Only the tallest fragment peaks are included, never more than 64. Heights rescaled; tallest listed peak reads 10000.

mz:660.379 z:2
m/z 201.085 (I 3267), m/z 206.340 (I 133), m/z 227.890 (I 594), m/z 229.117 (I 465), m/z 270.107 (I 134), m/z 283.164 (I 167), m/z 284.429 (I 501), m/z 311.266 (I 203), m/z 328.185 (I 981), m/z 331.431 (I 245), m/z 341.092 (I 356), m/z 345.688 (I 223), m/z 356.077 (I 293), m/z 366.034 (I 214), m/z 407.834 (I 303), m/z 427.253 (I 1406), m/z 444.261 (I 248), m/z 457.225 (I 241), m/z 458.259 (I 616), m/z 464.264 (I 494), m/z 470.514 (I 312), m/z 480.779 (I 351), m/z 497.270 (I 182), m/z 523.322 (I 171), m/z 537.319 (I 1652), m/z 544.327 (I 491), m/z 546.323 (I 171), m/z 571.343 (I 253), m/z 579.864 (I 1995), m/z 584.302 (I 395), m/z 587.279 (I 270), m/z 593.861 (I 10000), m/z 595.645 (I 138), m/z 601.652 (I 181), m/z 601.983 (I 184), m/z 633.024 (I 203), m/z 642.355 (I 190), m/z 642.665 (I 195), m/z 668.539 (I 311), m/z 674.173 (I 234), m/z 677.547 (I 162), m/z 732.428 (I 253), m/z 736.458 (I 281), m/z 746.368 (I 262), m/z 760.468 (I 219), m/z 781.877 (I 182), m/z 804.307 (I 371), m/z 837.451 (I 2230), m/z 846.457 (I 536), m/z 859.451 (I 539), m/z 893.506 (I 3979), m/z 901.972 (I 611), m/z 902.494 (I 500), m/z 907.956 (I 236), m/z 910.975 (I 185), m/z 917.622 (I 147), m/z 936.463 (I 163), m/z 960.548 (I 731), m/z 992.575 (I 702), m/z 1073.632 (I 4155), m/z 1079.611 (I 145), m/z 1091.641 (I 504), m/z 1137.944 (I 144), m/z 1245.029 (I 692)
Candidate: DIVVPLVSHLID (confidence 99%)
PTMs: none; Formula: C61H102N14O18; Explained intensity: 55%; Bonds covered: 8 of 11; Order not fixed by the main ion series: D1-I2, P5-V7
Peak annotations: 497.270 y4, 584.302 y5, 893.506 y8, 992.575 y9, 1091.641 y10, 546.323 y10++, 229.117 b2, 328.185 b3, 427.253 b4, 736.458 b7, 960.548 b9, 480.779 b9++, 1073.632 b10, 537.319 b10++, 593.861 b11++

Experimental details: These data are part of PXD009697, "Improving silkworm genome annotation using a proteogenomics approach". Organism(s): Bombyx mori. Digested with trypsin. Source instrument: LTQ Orbitrap.